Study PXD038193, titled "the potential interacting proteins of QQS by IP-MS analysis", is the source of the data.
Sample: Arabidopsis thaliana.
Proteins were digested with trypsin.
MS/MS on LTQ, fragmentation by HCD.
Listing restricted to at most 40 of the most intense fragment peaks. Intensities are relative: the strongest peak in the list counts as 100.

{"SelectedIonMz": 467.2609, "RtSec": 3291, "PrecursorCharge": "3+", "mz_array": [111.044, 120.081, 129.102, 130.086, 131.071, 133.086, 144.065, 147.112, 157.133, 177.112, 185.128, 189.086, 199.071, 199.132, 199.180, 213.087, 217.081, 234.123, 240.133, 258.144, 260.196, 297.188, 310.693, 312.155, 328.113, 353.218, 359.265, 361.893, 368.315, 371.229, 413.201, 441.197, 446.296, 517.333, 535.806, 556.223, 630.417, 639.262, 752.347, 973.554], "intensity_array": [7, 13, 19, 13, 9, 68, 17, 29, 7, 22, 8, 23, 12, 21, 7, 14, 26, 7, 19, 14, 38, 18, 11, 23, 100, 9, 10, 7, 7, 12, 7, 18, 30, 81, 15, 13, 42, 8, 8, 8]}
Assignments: y1 +K at 147.112; y2 +L at 260.196; y3 +V at 359.265; y4 +S at 446.296; y5 +A at 517.333; y6 +L at 630.417; y9 +DDL at 973.554; y10^2 +P at 535.806; b2 +DT at 217.081; y1-H2O at 129.102; y1-NH3 at 130.086; b2-H2O at 199.071; b3-H2O at 312.155; b6-H2O at 639.262; b7-H2O at 752.347; a2 at 189.086; int LA-CO at 157.133; int LA at 185.128; int PD at 213.087; int ASV-H2O at 240.133; int ASV at 258.144; int PDD at 328.113; int LASV at 371.229; int LPDD at 441.197
Proposed sequence: DTLPDDLLASVLK
Chance of being right: 0.99
Also possible: none close
Mods: none; Chemical formula: C62H106N14O22; Calculated mass: 1398.7606 Da; Intensity explained: 70%; Backbone bonds with an ion: 9 of 12; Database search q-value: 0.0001; Residues whose order the peaks leave open: D1-T2, D5-L7